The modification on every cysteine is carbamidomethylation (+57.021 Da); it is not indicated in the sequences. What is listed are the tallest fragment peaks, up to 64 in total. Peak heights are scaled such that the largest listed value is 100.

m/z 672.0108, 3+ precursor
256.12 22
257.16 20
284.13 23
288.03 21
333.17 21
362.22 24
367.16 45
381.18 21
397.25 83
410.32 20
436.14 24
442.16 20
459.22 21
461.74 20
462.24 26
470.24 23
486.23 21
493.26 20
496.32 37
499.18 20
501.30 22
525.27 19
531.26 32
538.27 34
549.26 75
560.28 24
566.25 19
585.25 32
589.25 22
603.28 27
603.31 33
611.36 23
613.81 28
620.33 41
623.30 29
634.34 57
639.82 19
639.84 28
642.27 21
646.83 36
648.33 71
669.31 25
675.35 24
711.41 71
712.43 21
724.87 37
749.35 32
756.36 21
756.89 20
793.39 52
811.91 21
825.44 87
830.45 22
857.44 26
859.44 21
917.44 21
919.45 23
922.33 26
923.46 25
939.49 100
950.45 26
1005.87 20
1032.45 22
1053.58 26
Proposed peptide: K(+43.01)ETFVGQELNNTNVHLK (moderate, 75%); or (+43.01)-KETFVGQELNNTNVHLK (very low, 10%)
Neutral mass: 2013.011 Da
Labelled peaks (best match):
m/z 284.13: b2-NH3
m/z 397.25: y3
m/z 461.74: y8-NH3^2+
m/z 496.32: y4
m/z 531.26: b4-H2O
m/z 538.27: b9^2+
m/z 549.26: b4
m/z 620.33: a5
m/z 646.83: y11-NH3^2+
m/z 648.33: b5
m/z 675.35: y12-NH3^2+
m/z 711.41: y6
m/z 724.87: y13-NH3^2+
m/z 825.44: y7
m/z 857.44: y15^2+
m/z 939.49: y8

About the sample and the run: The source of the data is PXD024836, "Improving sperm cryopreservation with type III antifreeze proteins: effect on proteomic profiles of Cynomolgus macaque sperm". Recorded for this sample: organism: Macaca fascicularis; material: sperm. Proteins were cut into peptides with trypsin. The spectra were recorded on timsTOF Pro.